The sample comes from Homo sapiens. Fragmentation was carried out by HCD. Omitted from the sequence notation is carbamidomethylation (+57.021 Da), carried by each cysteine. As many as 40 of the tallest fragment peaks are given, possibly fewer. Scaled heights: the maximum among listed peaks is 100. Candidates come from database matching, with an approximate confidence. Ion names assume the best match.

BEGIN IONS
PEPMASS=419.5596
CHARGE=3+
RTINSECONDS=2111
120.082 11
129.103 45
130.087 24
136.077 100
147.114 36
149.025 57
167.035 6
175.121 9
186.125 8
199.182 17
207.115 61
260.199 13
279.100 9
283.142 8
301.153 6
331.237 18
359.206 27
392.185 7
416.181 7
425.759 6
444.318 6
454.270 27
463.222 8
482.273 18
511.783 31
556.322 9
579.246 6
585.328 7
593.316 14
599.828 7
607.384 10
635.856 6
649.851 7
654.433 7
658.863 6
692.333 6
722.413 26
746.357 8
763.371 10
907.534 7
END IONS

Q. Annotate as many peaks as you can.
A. 147.114 is y1 +K; 260.199 is y2 +L; 331.237 is y3 +A; 444.318 is y4 +I; 607.384 is y5 +Y; 722.413 is y6 +D; 425.759 is y7++ +K; 907.534 is y8 +G; 454.270 is y8++; 511.783 is y9++ +D; 593.316 is y10++ +Y; 129.103 is y1-H2O; 130.087 is y1-NH3; 207.115 is a2; 186.125 is GK internal; 279.100 is YD internal; 301.153 is DGK internal; 392.185 is DYI internal; 416.181 is DGKD internal; 463.222 is DYIA internal; 136.077 is immonium Y

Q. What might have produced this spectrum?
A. AYDGKDYIALK
Probability: 99%